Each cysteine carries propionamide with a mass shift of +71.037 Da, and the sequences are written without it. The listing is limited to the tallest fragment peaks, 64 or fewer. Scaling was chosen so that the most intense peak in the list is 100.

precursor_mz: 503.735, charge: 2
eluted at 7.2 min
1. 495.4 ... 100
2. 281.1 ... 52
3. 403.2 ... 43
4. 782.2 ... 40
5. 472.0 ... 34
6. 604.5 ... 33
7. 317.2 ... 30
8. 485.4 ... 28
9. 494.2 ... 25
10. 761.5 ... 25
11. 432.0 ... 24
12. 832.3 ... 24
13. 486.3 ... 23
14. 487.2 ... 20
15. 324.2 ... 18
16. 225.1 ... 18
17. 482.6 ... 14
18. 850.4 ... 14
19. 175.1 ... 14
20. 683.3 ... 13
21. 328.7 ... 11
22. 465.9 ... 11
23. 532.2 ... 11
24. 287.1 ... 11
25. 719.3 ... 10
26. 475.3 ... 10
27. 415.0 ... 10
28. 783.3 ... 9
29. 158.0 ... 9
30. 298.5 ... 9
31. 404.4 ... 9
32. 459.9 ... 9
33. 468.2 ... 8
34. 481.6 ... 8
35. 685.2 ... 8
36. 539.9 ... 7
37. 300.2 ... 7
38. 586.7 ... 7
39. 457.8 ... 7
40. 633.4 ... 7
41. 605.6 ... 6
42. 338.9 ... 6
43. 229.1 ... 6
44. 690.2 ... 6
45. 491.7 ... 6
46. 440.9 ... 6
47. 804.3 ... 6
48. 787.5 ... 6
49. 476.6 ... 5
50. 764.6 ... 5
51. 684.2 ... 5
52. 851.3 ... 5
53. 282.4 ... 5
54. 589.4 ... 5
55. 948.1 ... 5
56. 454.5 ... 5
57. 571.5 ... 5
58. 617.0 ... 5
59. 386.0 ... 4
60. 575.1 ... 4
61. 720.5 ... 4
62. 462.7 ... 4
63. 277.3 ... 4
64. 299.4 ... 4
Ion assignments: y_1 (175.1), y_3 (317.2), y_5 (475.3), y_6 (604.5), y_7 (719.3), y_8 (850.4), b_3 (403.2), b_4 (532.2), b_5 (633.4), b_6 (690.2), b_7 (761.5), b_8 (832.3), y_1-NH3 (158.0), y_3-NH3 (300.2), b_3-NH3 (386.0), y_6 isotope (605.6), y_8 isotope (851.3)
Top candidate: RMDETGAAR
Estimated confidence: strong, 90%
Modified residues: none | Formula: C38H67N15O15S | Calculated mass: 1005.4662 Da | Matched intensity: 29% | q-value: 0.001 | Protein: glycine dehydrogenase (aminomethyl-transferring) (gcvPB, A0ABQ0E8X6) | Position in protein: 465-473 | Measured neutral mass: 1005.455 Da | Order taken from the database: none

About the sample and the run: The biological source of the sample is Desulfovibrio falkowii. Sample conditions: strain: G11 (DSM 7057); material: cells; medium: heterotrophic (acetate/H2/CO2/sulphate); time: late exponential phase. Proteins were proteolysed with trypsin. Spectra from LTQ Orbitrap, fragmentation method CID. Expect fragment mass errors of up to 0.5 m/z.